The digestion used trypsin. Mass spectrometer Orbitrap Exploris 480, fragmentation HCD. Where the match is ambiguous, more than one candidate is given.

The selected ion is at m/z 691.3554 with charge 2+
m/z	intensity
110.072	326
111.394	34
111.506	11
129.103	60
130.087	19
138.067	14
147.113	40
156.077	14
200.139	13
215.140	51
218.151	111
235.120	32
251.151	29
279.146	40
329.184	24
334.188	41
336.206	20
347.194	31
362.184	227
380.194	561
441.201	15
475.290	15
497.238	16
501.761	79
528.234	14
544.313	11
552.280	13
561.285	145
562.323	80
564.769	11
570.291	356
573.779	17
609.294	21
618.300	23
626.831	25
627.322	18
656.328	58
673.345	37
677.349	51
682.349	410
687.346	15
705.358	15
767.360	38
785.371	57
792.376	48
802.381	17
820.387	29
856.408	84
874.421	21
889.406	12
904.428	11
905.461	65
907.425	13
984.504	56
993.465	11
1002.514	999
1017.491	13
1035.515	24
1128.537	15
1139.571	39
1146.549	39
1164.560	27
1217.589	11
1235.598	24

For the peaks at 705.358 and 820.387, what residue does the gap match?
The distance between the peaks is 115.029, which fits the residue mass of aspartate (D), 115.027.

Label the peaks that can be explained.
mz,ion
147.113,y1
218.151,y2
347.194,y3
475.290,y4
562.323,y5
677.349,y6
792.376,y7
905.461,y8
1002.514,y9
501.761,y9²⁺
1139.571,y10
570.291,y10²⁺
626.831,y11²⁺
380.194,b3
705.358,b6
820.387,b7
907.425,b8
1035.515,b9
1164.560,b10
1235.598,b11
618.300,b11²⁺
129.103,y1-H2O
130.087,y1-NH3
200.139,y2-H2O
329.184,y3-H2O
544.313,y5-H2O
984.504,y9-H2O
561.285,y10-H2O²⁺
362.184,b3-H2O
687.346,b6-H2O
802.381,b7-H2O
889.406,b8-H2O
1146.549,b10-H2O
573.779,b10-H2O²⁺
1217.589,b11-H2O
609.294,b11-H2O²⁺
215.140,a2
682.349,prec-H2O²⁺
235.120,internal HP
251.151,internal IH
441.201,internal PLDD
528.234,internal PLDDS
656.328,internal PLDDSK
110.072,imm(H)

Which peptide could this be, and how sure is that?
EIHPLDDSKEAK
Est. probability: 0.99
Other contenders: none found

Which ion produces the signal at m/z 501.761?
Ion: y9²⁺. m/z: 501.761. Corresponds to the last 9 residues (PLDDSKEAK), charge 2+.

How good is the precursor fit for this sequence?
The calculated m/z comes out at 691.3515, for an error of +5.6 ppm.